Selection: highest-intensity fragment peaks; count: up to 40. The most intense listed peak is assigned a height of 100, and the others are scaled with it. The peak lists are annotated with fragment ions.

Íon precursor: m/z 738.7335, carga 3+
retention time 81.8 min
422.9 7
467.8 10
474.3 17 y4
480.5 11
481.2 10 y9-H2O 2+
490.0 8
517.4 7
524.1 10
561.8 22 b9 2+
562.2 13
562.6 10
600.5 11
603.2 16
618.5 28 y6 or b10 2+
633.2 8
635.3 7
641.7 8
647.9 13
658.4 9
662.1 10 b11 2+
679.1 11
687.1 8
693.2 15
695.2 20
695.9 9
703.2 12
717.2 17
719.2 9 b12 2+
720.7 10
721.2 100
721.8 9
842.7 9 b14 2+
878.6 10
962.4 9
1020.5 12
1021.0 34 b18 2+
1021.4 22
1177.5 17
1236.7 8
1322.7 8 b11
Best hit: [TMTpro]-AVTFAGTVALSNC[Carbamidomethyl]SGSLVR [tentative]
Observed mass: 2213.179 Da

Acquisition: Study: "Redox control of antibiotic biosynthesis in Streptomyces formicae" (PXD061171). organism=Streptomyces formicae. The sample: material: whole-cell biomass; medium: SFM agar; time: 5 days growth. The sample was digested using trypsin. The mass spectrometer used was Orbitrap Eclipse, with CID as the fragmentation method. Fragment masses are of low resolution, good to about 0.5 m/z.